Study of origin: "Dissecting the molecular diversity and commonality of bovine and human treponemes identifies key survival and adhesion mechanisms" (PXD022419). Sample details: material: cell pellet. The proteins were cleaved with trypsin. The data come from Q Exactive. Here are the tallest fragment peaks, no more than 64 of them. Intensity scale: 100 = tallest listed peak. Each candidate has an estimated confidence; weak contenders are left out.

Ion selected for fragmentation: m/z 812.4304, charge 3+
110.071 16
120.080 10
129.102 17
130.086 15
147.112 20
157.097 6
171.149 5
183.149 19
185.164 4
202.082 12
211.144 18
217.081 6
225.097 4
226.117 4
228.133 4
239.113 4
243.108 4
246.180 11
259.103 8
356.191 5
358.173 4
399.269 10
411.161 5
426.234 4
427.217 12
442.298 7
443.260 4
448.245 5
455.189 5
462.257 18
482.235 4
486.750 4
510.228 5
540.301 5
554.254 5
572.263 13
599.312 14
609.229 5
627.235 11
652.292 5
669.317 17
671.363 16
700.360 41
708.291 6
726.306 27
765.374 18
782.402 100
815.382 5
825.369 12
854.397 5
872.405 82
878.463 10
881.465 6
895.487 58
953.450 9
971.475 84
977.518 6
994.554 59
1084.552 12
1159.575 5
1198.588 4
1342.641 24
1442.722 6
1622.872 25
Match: LPLTDNQIVVGSNIVGDTHSEVK - 98%
PTMs: none | Formula: C105H175N29O37 | Theoretical neutral mass: 2434.2704 Da | Precursor mass error: -0.4 ppm | Share of listed intensity explained: 75% | Cleavages seen: 14 of 22 | Observed mass: 2434.269 Da | Residues whose order the peaks leave open: L1-P2, L3-D5, N6-Q7, V10-N13, S20-E21
Assigned peaks: b7 782.402; y9 971.475; y8 872.405; b9 994.554; b8 895.487; y6 700.360; y1 147.112; a2 183.149; b2 211.144; y4 462.257; b7-NH3 765.374; internal PLTDNQ 669.317; y1-H2O 129.102; Imm-H 110.071; y1-NH3 130.086; y5 599.312; y10 1084.552; internal PLTD 427.217; internal SN 202.082; y2 246.180; b8-NH3 878.463; internal GSN 259.103; internal TD 217.081; internal VG 157.097; b9-NH3 977.518; internal NQI 356.191; internal GDTH 411.161; y7 815.382; b5 540.301; internal THSE 455.189; y8-H2O 854.397; internal HS 225.097; internal NQ 243.108; internal VGSN 358.173; internal TH 239.113; internal NI 228.133